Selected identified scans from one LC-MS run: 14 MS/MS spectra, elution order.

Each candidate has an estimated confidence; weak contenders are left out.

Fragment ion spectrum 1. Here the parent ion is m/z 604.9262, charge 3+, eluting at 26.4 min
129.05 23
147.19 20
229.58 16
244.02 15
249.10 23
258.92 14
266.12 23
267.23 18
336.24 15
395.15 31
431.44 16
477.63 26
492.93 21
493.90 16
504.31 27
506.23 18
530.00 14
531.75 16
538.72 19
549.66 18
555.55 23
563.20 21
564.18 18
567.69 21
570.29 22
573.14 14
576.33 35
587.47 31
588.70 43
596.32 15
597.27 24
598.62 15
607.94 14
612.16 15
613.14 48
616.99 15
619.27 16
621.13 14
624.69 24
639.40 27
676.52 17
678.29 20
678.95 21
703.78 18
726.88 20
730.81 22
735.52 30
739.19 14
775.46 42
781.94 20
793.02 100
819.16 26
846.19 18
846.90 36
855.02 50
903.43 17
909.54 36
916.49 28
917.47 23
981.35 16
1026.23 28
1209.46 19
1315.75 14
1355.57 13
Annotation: {"y1": 147.19, "y3": 395.15, "y10^2": 621.13, "y11": 1355.57, "y11^2": 678.29, "y12^2": 735.52, "y13^2": 793.02, "b5": 573.14, "y1-H2O": 129.05, "y4-H2O": 506.23}
Peptide call: NNDNDQSSEREETFK [highly likely, 90%]

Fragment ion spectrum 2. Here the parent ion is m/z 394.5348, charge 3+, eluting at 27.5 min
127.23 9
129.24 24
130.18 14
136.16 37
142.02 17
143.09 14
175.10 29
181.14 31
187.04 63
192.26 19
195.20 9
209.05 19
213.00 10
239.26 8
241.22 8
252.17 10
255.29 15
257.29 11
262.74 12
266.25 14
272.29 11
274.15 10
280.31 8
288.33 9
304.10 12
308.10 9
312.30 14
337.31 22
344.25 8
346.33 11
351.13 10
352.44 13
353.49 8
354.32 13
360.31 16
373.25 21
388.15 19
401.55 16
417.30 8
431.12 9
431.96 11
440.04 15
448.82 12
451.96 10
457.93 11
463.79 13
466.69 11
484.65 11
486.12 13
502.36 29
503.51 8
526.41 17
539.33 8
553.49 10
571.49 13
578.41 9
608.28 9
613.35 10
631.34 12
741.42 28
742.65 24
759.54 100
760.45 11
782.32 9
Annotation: {"y1": 175.10, "y2": 274.15, "y3": 373.25, "y4": 502.36, "y5": 631.34, "y6": 759.54, "y7^2": 448.82, "a2": 187.04, "y4 M+1": 503.51, "y6 M+1": 760.45}
Peptide call: DVAHQEEVVR [almost certain, 99%]

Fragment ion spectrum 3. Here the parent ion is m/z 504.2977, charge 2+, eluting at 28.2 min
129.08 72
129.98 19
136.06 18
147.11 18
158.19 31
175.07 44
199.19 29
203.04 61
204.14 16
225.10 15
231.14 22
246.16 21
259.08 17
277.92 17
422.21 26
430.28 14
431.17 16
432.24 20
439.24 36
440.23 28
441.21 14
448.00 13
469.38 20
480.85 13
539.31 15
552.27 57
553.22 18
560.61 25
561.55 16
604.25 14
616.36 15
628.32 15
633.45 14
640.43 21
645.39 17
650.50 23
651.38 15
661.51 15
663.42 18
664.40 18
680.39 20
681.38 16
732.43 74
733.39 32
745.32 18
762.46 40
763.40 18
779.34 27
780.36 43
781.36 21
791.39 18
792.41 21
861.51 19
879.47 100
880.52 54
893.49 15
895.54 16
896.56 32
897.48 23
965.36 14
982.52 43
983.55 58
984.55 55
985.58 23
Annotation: {"y1": 147.11, "y2": 246.16, "y4": 432.24, "y7": 661.51, "y8": 732.43, "y9": 879.47, "b7": 663.42, "b8": 762.46, "b9": 861.51, "y1-H2O": 129.08, "b2-NH3": 259.08, "b4-H2O": 430.28, "b7-H2O": 645.39, "b8-NH3": 745.32, "y8 M+1": 733.39, "b8 M+1": 763.40, "y9 M+1": 880.52}
Peptide call: KFATGASVVK [almost certain, 99%]

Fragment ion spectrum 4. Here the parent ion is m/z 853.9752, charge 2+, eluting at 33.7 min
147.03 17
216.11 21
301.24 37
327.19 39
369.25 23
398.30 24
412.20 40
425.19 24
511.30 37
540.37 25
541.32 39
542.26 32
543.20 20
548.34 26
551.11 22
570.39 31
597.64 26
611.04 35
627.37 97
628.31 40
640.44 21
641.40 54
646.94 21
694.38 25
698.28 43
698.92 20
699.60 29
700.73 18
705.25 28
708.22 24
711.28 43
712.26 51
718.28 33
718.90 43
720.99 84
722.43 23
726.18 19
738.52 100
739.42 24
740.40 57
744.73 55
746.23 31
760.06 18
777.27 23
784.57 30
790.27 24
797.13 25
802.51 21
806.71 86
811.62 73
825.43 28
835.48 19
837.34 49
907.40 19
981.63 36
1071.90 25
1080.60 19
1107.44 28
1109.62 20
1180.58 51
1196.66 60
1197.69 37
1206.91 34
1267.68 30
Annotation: {"y1": 147.03, "y3": 301.24, "y6": 627.37, "y8": 811.62, "y10": 981.63, "y11": 1109.62, "y12": 1196.66, "y13": 1267.68, "y15^2": 718.90, "y17^2": 825.43, "b4": 369.25, "b6": 511.30, "b12": 1080.60, "b8-H2O": 708.22, "y6 M+1": 628.31, "y12 M+1": 1197.69}
Peptide call: GVDPAASQAVLAPTKPGK [almost certain, 99%]

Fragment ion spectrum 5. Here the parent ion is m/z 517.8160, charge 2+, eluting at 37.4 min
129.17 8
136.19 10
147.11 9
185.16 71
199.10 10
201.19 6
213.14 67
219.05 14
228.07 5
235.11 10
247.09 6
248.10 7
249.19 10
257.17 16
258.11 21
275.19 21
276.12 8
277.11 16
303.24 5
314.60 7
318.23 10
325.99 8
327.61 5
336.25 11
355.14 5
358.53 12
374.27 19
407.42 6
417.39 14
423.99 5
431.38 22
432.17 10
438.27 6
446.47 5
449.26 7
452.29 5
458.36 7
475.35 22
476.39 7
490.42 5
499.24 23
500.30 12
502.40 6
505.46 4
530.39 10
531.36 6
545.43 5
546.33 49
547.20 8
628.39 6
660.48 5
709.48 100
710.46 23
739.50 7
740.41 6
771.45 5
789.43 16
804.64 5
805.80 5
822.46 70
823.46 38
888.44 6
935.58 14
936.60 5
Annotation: {"y1": 147.11, "y2": 275.19, "y3": 374.27, "y4": 475.35, "y5": 546.33, "y6": 709.48, "y7": 822.46, "y8": 935.58, "b2": 213.14, "b8": 888.44, "y1-H2O": 129.17, "y2-H2O": 257.17, "y2-NH3": 258.11, "y4-NH3": 458.36, "a2": 185.16, "imm Y": 136.19, "y4 M+1": 476.39, "y5 M+1": 547.20, "y6 M+1": 710.46, "y7 M+1": 823.46, "y8 M+1": 936.60}
Peptide call: VLIYATVQK [almost certain, 99%]

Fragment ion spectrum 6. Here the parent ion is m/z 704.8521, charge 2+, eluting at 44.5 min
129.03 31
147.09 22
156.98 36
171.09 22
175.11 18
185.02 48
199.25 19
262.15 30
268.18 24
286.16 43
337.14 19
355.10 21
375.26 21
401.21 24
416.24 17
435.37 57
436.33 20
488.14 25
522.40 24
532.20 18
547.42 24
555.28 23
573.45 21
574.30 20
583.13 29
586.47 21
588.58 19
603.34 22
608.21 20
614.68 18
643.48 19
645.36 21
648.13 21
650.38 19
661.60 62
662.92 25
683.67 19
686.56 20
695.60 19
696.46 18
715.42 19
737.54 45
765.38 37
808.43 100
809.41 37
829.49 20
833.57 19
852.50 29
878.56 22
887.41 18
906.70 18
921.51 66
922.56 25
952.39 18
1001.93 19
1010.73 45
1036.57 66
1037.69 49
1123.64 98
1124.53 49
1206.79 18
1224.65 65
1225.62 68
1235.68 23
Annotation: {"y1": 147.09, "y2": 262.15, "y3": 375.26, "y4": 522.40, "y6": 737.54, "y7": 808.43, "y8": 921.51, "y9": 1036.57, "y10": 1123.64, "y11": 1224.65, "y12^2": 661.60, "b2": 185.02, "b3": 286.16, "b5": 488.14, "b9": 887.41, "y1-H2O": 129.03, "b3-H2O": 268.18, "b4-H2O": 355.10, "a2": 156.98, "y7 M+1": 809.41, "y8 M+1": 922.56, "y9 M+1": 1037.69, "y10 M+1": 1124.53}
Peptide call: SPTSDIANTFLDK [almost certain, 99%]

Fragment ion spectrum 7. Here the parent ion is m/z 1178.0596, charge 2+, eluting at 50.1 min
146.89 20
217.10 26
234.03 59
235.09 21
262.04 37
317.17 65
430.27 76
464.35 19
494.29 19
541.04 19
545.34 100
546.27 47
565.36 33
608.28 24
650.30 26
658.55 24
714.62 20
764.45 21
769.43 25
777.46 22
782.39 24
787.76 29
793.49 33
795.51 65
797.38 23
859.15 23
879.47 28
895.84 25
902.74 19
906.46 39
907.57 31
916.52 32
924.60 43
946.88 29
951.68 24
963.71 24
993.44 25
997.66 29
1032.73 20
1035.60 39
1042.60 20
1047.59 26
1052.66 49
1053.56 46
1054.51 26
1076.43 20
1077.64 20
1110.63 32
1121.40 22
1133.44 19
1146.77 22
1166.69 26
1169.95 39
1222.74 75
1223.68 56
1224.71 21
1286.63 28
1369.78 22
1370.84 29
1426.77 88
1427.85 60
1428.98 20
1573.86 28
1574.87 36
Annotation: {"y1": 146.89, "y3": 317.17, "y4": 430.27, "y5": 545.34, "y6": 658.55, "y7": 795.51, "y8": 924.60, "y9": 1052.66, "y11": 1222.74, "y12": 1369.78, "y13": 1426.77, "y14": 1573.86, "y14^2": 787.76, "y16^2": 895.84, "y17^2": 946.88, "y19^2": 1047.59, "y20^2": 1121.40, "b2": 262.04, "b4": 464.35, "b5": 565.36, "b7": 782.39, "b10": 1133.44, "b17^2": 963.71, "y7-H2O": 777.46, "b7-H2O": 764.45, "b12-NH3": 1286.63, "a2": 234.03, "prec-NH3^2": 1169.95, "y5 M+1": 546.27, "y11 M+1": 1223.68, "y13 M+1": 1427.85}
Peptide call: NFSDTGC(+57.02)FGFGIQEHIDLGIK [almost certain, 99%]

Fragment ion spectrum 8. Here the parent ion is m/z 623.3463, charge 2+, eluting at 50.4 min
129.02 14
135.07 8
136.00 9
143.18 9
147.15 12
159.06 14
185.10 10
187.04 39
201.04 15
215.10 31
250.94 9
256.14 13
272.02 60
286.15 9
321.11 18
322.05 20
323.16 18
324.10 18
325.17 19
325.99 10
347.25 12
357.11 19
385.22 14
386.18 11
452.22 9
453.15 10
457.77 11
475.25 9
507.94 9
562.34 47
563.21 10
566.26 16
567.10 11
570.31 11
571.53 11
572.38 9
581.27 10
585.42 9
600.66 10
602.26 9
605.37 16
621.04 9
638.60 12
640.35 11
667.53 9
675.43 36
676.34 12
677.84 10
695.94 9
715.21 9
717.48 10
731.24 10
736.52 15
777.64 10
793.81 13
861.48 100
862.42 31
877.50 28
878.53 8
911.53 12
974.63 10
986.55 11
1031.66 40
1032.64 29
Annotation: {"y1": 147.15, "y3": 347.25, "y4": 475.25, "y5": 562.34, "y6": 675.43, "y7": 861.48, "y8": 974.63, "y9": 1031.66, "b2": 215.10, "b3": 272.02, "b4": 385.22, "b9": 986.55, "a2": 187.04, "imm W": 159.06, "y5 M+1": 563.21, "y6 M+1": 676.34, "y7 M+1": 862.42, "y9 M+1": 1032.64}
Peptide call: DVGLWLSQSIK [almost certain, 99%]

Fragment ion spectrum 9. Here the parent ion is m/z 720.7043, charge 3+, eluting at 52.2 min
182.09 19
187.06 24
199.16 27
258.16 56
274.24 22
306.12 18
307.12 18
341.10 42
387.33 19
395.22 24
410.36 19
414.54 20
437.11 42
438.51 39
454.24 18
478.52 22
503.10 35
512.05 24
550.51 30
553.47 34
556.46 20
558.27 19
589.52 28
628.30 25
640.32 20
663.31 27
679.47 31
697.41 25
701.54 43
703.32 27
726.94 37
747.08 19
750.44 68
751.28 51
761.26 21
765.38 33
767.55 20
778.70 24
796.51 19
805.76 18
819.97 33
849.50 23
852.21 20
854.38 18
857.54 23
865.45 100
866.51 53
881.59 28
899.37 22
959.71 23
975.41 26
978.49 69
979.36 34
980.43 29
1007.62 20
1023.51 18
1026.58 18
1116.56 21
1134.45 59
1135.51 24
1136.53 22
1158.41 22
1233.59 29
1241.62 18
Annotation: {"y2": 274.24, "y5": 503.10, "y6": 663.31, "y7": 750.44, "y8": 865.45, "y9": 978.49, "y11": 1134.45, "y12": 1233.59, "y20^2": 1023.51, "b2": 187.06, "b3": 258.16, "b10": 1026.58, "y8 M+1": 866.51, "y9 M+1": 979.36, "y11 M+1": 1135.51}
Peptide call: DAALEVQSLVGVLDSC(+57.02)AGTVR [almost certain, 98%]

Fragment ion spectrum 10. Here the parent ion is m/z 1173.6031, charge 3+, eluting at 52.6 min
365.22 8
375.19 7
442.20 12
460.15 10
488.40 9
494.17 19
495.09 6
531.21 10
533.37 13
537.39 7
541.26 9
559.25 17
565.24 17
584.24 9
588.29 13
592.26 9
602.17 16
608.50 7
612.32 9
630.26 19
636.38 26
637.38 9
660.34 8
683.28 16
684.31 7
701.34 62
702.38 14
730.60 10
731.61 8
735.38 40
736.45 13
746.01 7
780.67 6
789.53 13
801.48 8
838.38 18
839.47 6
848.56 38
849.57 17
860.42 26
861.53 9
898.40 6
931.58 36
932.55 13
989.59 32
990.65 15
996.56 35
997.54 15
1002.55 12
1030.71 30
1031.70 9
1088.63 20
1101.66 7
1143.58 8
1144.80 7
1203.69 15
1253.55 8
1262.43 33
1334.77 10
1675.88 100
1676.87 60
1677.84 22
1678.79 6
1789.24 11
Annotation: {"y3": 375.19, "y4": 488.40, "y6": 730.60, "y7": 801.48, "y9": 989.59, "y10": 1088.63, "y11": 1203.69, "y12": 1334.77, "y15": 1675.88, "y15^2": 838.38, "y24^2": 1262.43, "b5": 460.15, "b6": 559.25, "b7": 630.26, "b8": 701.34, "b11": 996.56, "b5-H2O": 442.20, "b6-H2O": 541.26, "b7-H2O": 612.32, "b8-H2O": 683.28, "b8-H2O M+1": 684.31, "b8 M+1": 702.38, "y9 M+1": 990.65, "b11 M+1": 997.54, "y15 M+1": 1676.87}
Peptide call: SGDEAVAAPVVPPVAEAAVIPEDMDVSTALELTVR [highly likely, 90%]

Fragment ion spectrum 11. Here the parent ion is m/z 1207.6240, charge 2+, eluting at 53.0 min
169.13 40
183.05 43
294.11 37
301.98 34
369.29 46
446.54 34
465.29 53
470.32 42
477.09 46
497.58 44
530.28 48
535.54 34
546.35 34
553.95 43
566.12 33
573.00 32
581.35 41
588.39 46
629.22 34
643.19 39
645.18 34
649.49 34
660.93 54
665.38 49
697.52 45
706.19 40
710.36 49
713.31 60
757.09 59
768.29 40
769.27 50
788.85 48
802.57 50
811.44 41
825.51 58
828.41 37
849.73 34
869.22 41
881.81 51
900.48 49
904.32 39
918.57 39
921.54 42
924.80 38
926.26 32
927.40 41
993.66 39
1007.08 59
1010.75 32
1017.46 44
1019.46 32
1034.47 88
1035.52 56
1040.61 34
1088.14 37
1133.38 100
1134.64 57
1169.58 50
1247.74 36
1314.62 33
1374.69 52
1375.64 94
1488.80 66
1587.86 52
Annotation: {"y4": 546.35, "y10": 1034.47, "y11": 1133.38, "y14": 1374.69, "b5": 470.32, "b9": 828.41, "b10": 927.40, "b11": 1040.61, "y10 M+1": 1035.52}
Peptide call: TAALLEASAVLGAIVGGGSDDEIER [highly likely, 90%]

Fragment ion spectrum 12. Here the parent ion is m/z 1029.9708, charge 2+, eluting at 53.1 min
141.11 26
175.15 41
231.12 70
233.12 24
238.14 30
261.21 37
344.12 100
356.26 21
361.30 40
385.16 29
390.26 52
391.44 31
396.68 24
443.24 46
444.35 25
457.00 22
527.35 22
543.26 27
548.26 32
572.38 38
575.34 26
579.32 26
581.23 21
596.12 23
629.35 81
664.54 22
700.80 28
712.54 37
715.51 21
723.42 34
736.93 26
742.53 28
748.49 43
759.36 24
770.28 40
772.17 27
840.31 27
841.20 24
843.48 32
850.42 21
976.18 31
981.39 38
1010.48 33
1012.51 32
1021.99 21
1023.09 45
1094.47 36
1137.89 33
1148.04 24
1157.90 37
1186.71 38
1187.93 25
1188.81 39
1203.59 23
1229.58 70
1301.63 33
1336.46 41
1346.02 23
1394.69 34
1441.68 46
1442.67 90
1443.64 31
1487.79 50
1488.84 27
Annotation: {"y1": 175.15, "y6": 770.28, "y11": 1229.58, "y13": 1441.68, "b2": 261.21, "b3": 390.26, "b6": 715.51, "y9-H2O^2": 527.35, "a2": 233.12}
Peptide call: LFEIDPDGTVMAFADMMR [highly likely, 90%]

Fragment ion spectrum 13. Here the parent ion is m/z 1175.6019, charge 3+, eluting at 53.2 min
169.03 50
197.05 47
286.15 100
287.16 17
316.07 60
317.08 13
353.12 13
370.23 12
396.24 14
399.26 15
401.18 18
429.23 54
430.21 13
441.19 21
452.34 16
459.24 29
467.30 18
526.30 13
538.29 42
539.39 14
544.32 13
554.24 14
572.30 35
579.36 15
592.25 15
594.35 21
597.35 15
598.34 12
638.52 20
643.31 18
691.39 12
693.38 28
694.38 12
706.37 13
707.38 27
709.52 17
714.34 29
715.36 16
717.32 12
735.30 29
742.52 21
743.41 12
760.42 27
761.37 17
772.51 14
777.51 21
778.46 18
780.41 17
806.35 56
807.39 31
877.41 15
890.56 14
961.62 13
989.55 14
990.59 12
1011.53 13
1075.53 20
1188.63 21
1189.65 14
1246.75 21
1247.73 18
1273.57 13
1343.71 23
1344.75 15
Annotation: {"y3": 286.15, "y4": 399.26, "y7": 714.34, "y8": 877.41, "b4": 459.24, "b5": 572.30, "b6": 735.30, "b7": 806.35, "b13": 1343.71, "b22^2": 1075.53, "b4-H2O": 441.19, "b5-H2O": 554.24, "b6-H2O": 717.32, "y7 M+1": 715.36, "b7 M+1": 807.39, "b13 M+1": 1344.75}
Peptide call: EEEAIYAPAQVAAPAALVADAPLTAVDYPAM(+15.99)IPVA [highly likely, 90%]

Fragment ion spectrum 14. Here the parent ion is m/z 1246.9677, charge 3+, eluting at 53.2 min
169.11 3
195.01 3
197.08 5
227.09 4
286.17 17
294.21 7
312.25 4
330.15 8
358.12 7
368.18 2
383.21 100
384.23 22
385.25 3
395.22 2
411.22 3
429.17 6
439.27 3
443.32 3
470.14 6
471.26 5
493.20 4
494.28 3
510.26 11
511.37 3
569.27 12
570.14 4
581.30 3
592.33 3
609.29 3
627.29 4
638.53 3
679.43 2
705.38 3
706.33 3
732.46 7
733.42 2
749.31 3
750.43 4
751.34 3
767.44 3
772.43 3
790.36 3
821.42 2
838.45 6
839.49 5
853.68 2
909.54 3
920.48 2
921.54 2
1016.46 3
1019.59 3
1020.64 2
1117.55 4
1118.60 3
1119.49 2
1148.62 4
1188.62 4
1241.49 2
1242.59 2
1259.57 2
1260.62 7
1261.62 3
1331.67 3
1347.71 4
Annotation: {"y3": 286.17, "y4": 383.21, "y6": 627.29, "y9": 1016.46, "y12": 1331.67, "b3": 330.15, "b4": 429.17, "b5": 592.33, "b7": 750.43, "b11": 1117.55, "b12": 1188.62, "b13": 1259.57, "b4-H2O": 411.22, "b13-NH3": 1242.59, "y4 M+1": 384.23, "b11 M+1": 1118.60}
Peptide call: DDVVYSAPAQAAAPVTLVQEAPLTTVDYPEMIPPVA [highly likely, 90%]

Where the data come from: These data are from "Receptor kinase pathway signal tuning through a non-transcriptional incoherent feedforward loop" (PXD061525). This one is from Arabidopsis thaliana. The sample: treatment: CLE45 peptide; material: roots; dose: 20 nM; time: 3 h treatment; extract: anti-GFP immunoprecipitate, gel lane 15-250 kDa. The digestion used trypsin. Which instrument? Orbitrap Fusion. Expect fragment mass errors of up to 0.5 m/z.